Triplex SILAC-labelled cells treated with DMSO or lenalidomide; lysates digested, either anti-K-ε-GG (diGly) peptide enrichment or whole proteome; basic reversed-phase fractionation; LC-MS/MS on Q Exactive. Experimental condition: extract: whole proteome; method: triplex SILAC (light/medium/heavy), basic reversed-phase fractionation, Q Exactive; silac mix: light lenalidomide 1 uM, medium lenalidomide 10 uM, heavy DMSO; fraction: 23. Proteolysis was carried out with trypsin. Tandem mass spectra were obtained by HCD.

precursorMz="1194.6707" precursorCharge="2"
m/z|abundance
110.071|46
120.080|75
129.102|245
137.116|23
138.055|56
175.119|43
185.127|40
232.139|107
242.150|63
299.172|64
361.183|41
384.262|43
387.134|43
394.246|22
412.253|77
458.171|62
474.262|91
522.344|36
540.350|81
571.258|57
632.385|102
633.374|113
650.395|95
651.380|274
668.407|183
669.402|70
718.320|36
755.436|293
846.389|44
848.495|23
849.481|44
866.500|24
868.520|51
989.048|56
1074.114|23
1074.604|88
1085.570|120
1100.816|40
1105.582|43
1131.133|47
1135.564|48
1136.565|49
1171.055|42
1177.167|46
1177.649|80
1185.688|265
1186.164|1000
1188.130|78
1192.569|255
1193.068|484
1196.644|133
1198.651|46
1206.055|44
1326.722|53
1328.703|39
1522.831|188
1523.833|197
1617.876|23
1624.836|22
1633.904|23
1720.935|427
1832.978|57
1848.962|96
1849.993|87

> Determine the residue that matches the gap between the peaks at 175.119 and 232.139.
Delta = 57.020; match: glycine (G) (residue mass 57.021).

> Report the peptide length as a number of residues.
The peptide is 22 residues long.

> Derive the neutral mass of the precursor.
Subtract 1.00728 from the m/z and multiply the result by 2: 2387.327 Da.

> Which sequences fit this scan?
1. QLGLKQPTPVQLGC[Carbamidomethyl]IPAILEGR (99%)

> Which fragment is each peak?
{"parent-NH3 2+": 1186.164, "y16": 1720.935, "y7": 755.436, "b6-NH3": 651.380, "parent-H2O 2+": 1185.688, "y14 isotope": 1523.833, "y14": 1522.831, "b6": 668.407, "y10": 1085.570, "y2": 232.139, "b6-H2O": 650.395, "y4": 474.262, "b5": 540.350, "b4": 412.253, "b3": 299.172, "b2": 242.150, "y18 2+": 989.048, "y12": 1326.722, "y8": 868.520, "y11": 1198.651, "b8-NH3": 849.481, "a4": 384.262, "y1": 175.119, "y3": 361.183, "int. AI": 185.127, "b5-H2O": 522.344, "b8": 866.500, "y20 2+": 1074.114, "b8-H2O": 848.495, "b15": 1633.904, "b4-H2O": 394.246}

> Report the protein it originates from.
Probable ATP-dependent RNA helicase DDX49 (DDX49, Q9Y6V7), residues 19 to 40.

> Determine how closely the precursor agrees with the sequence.
The error is -3.8 ppm, given a calculated m/z of 1194.6752.

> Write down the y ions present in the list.
y1, y2, y3, y4, y7, y8, y10, y11, y12, y14, y16, y18 and y20.